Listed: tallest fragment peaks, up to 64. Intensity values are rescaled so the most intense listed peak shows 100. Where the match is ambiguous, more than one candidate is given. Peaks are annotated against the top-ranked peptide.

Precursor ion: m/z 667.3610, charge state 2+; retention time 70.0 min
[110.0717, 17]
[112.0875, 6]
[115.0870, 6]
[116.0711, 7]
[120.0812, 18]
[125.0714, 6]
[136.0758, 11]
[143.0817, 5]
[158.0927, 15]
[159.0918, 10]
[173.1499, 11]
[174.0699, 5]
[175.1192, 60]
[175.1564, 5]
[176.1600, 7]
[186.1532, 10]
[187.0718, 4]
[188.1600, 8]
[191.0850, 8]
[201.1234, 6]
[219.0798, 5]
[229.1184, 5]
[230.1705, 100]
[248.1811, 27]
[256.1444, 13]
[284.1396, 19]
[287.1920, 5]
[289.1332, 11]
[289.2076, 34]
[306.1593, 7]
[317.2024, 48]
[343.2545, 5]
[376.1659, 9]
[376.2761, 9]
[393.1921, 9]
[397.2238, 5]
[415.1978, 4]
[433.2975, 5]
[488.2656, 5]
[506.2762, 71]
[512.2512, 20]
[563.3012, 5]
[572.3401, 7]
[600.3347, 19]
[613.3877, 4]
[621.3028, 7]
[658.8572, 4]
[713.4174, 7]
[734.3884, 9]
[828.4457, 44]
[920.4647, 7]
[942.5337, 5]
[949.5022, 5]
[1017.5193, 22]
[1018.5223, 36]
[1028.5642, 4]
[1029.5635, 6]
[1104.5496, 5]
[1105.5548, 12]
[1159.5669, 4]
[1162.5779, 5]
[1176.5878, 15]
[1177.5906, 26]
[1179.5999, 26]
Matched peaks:
| m/z | ion |
|---|---|
| 175.1192 | y1+ +R |
| 306.1593 | y2+ +M |
| 393.1921 | y3+ +S |
| 506.2762 | y4+ +I |
| 621.3028 | y5+ +D |
| 734.3884 | y6+ +L |
| 920.4647 | y7+ +W |
| 1017.5193 | y8+ +P |
| 317.2024 | b1+ +[+229.1629]-S |
| 600.3347 | b3+ +PW |
| 713.4174 | b4+ +L |
| 828.4457 | b5+ +D |
| 1028.5642 | b7+ +IS |
| 158.0927 | y1-NH3+ |
| 289.1332 | y2-NH3+ |
| 376.1659 | y3-NH3+ |
| 488.2656 | y4-H2O+ |
| 289.2076 | a1+ |
| 572.3401 | a3+ |
| 191.0850 | int. SM-CO |
| 201.1234 | int. IS |
| 219.0798 | int. SM |
| 229.1184 | int. LD |
| 256.1444 | int. PW-CO |
| 284.1396 | int. PW |
| 397.2238 | int. PWL |
| 415.1978 | int. WLD |
| 512.2512 | int. PWLD |
| 112.0875 | imm(R-NH3) |
| 159.0918 | imm(W) |
| 230.1705 | intact tag |
Likeliest peptide: [+229.1629]-SPWLDISMR [99%]
Mods: a TMT 6/10/11-plex tag on the N-terminus
Formula: C57[13C]4H97N14[15N]O16S
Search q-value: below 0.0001

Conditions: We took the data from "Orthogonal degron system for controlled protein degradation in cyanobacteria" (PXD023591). The sample analysed here came from Synechococcus elongatus PCC 7942 = FACHB-805. The sample: strain: PCC 7942; method: TMT labelling, nanoLC-MS/MS Q Exactive HF-X, HCD DDA; mixed conditions: uninduced, 2 h induced, 4 h induced degron system (3 replicates each). The sample was digested using trypsin.